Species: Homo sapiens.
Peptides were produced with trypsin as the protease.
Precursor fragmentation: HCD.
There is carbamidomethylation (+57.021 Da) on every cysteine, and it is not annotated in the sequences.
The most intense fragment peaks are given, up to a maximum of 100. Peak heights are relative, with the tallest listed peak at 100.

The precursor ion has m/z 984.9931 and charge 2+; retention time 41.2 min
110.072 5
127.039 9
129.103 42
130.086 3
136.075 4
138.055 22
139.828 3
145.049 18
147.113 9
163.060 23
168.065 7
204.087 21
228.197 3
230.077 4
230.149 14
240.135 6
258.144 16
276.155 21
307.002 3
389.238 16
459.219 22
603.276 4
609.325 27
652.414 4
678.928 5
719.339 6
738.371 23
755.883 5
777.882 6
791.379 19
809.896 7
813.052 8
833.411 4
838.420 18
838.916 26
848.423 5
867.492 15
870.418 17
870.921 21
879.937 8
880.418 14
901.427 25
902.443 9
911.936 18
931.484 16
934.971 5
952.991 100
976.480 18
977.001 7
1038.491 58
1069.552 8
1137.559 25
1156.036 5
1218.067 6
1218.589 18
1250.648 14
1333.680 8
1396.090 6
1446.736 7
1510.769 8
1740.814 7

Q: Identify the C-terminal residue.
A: It is lysine (K).

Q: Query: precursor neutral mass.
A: (m/z − 1.00728) × 2 = 1967.972 Da.

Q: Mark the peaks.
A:
mz,ion
147.113,y1 +K
276.155,y2 +E
389.238,y3 +L
609.325,y5 +GY
738.371,y6 +E
901.427,y7 +Y
1038.491,y8 +H
1137.559,y9 +V
1250.648,y10 +L
1510.769,y12 +LM(+15.99)
755.883,y12²⁺
870.418,y15²⁺ +GGD
230.149,b2 +TK
459.219,b5 +GGD
719.339,b7 +LM(+15.99)
931.484,b9 +LV
911.936,b16²⁺
129.103,y1-H2O
130.086,y1-NH3
258.144,y2-H2O
1333.680,y11-CH4SO
867.492,b9-CH4SO
838.420,b15-H2O²⁺
952.991,precursor-CH4SO²⁺
976.480,precursor-NH3²⁺
230.077,internal GGD
110.072,imm(H)
136.075,imm(Y)
838.916,b15-H2O²⁺ iso1
870.921,y15²⁺ iso1

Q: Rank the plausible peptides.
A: TKGGDLM(+15.99)LVHYEGYLEK
Confidence in the match: 0.99

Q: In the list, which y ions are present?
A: y1, y2, y3, y5, y6, y7, y8, y9, y10, y12 and y15.

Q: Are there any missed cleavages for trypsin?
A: 1, after K2.

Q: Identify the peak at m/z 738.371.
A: The ion y6 accounts for m/z 738.371: the last 6 residues (EGYLEK), charge 1+.